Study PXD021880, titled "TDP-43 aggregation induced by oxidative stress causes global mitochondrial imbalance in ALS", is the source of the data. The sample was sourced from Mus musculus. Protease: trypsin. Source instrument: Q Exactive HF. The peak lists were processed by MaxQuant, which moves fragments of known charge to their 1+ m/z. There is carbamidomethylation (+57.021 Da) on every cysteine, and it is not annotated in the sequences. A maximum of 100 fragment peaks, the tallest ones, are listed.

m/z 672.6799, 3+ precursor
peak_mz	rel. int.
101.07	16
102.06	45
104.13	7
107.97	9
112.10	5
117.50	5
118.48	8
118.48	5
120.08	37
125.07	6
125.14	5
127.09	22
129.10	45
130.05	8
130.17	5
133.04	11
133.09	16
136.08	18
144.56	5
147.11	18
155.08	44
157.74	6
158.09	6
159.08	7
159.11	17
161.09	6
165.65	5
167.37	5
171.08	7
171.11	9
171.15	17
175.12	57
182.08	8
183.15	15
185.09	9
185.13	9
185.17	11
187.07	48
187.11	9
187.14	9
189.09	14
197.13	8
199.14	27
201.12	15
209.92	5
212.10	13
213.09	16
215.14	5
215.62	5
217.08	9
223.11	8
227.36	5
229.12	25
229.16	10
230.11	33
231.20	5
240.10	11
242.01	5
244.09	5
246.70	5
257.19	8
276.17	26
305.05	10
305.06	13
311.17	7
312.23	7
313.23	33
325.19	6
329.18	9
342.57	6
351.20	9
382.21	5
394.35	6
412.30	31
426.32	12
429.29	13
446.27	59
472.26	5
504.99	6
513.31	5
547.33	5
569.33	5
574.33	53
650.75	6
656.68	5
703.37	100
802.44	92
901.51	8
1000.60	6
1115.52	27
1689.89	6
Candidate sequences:
#1 ESTEKGSPLGEVVEQGLTR	0.90
Mods: none | Calculated mass: 2015.0171 Da | Bonds covered: 8 of 18 | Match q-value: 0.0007 | Species: Mus musculus | Observed mass: 2015.018 Da | Order not fixed by the main ion series: E1-S2, T3-E11, G16-L17
Fragment matches:
- imm. Q, 101.07
- a1, 102.06
- y1-NH3, 158.09
- y1, 175.12
- a2, 189.09
- b2, 217.08
- y2, 276.17
- y4, 446.27
- y5, 574.33
- y6, 703.37
- y7, 802.44
- y8, 901.51
- b11, 1115.52